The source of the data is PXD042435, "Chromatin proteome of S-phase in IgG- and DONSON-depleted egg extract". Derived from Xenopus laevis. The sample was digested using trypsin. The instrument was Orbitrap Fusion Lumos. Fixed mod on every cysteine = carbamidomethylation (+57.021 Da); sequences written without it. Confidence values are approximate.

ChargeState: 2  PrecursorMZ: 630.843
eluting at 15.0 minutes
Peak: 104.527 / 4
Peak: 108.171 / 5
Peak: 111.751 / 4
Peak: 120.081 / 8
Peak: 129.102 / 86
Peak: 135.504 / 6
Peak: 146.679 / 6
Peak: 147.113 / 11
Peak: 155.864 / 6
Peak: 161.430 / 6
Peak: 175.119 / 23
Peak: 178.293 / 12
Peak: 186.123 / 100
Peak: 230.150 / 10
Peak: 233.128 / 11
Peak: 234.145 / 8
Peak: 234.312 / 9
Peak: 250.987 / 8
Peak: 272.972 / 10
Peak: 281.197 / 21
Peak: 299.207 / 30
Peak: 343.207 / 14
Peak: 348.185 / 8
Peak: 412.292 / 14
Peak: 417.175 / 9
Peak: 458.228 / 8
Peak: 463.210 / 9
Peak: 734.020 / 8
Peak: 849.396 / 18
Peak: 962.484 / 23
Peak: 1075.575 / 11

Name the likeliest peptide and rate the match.
GKILDATVDNSK (firm)

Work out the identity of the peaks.
b2 (186.123) | y1-H2O (129.102) | b3 (299.207) | y9 (962.484) | b3-H2O (281.197) | y8 (849.396) | b4 (412.292) | y10 (1075.575) | y1 (147.113) | y4 (463.210) | y2 (234.145) | y3 (348.185)

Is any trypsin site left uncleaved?
The enzyme failed to cut after K2, giving a count of 1.

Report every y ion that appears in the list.
y1, y2, y3, y4, y8, y9 and y10.

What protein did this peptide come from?
Keratin, type I cytoskeletal 19 (XELAEV_18045881mg, A0A974BS38), residues 183 to 194; the same sequence is also encoded elsewhere (other genes: 3).